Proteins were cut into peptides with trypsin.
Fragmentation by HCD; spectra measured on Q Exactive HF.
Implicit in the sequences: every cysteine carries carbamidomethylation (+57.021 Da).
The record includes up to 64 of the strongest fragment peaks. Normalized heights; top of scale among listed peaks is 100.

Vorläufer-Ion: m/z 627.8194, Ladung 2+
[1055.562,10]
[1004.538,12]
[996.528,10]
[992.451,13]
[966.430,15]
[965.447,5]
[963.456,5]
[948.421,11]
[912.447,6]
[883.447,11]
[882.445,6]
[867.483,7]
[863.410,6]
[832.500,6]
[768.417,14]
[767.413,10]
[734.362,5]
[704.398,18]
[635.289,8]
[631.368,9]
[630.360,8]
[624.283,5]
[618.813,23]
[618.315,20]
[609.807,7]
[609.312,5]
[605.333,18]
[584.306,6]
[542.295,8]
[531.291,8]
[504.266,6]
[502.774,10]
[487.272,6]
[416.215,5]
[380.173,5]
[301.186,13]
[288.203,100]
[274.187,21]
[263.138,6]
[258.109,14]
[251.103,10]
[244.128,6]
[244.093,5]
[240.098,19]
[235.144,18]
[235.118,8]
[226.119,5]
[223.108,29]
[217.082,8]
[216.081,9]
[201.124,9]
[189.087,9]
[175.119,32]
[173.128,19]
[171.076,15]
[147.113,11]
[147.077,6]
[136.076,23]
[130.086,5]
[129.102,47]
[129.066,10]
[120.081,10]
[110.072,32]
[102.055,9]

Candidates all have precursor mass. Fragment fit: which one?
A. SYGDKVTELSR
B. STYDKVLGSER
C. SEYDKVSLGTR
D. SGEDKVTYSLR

Choose A, SYGDKVTELSR. A count of matched b and y ions gives 8 for A, 3 for B, 3 for C and 3 for D.

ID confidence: 0.99
Matched peaks: y1 = 175.119; y5 = 605.333; y6 = 704.398; y7 = 832.500; y9 = 1004.538; y9^2 = 502.774; y10^2 = 584.306; b2 = 251.103; a2 = 223.108; prec-H2O^2 = 618.813; Imm-E = 102.055; Imm-Y = 136.076